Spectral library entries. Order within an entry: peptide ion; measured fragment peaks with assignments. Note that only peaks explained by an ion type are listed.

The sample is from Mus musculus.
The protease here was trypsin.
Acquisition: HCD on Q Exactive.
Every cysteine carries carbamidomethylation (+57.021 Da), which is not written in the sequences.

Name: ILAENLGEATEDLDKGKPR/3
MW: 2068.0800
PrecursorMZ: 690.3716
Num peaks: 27
155.081 6 internal-AT-H2O
157.133 4 internal-LA-CO
159.077 5 internal-GE-CO
173.092 15 internal-AT
175.119 22 y1
185.129 14 internal-LA
187.071 14 internal-GE
199.180 100 a2
200.139 17 internal-NL-CO
201.087 21 internal-AE
226.081 4 internal-EN-H2O
227.176 46 b2
228.134 8 internal-NL
244.093 15 internal-EN
258.108 14 internal-GEA
272.172 28 y2
285.156 7 internal-NLG
298.213 6 b3
300.157 8 internal-LGE
315.129 31 internal-AEN
457.288 18 y4
585.381 34 y5
928.516 6 y8
1057.562 5 y9
1158.609 19 y10
1229.645 17 y11
1415.721 15 y13
Assignment confidence: 0.99

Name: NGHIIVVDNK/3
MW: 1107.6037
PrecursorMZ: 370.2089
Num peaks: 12
244.129 23 y2-NH3
261.156 100 y2
291.120 13 b3-H2O
292.103 15 b3-NH3
308.172 11 internal-GHI
309.131 57 b3
376.182 51 y3
405.187 16 b4-NH3
422.214 34 b4
475.250 59 y4
535.299 20 b5
574.321 13 y5
Assignment confidence: 0.99

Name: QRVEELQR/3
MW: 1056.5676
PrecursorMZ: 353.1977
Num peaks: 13
158.092 19 y1-NH3
175.119 100 y1
268.140 77 b2-NH3
285.166 20 b2
286.151 46 y2-NH3
303.177 61 y2
367.207 24 b3-NH3
416.261 40 y3
496.252 22 b4-NH3
513.275 10 b4
545.305 19 y4
625.296 17 b5-NH3
642.319 12 b5
Assignment confidence: 0.99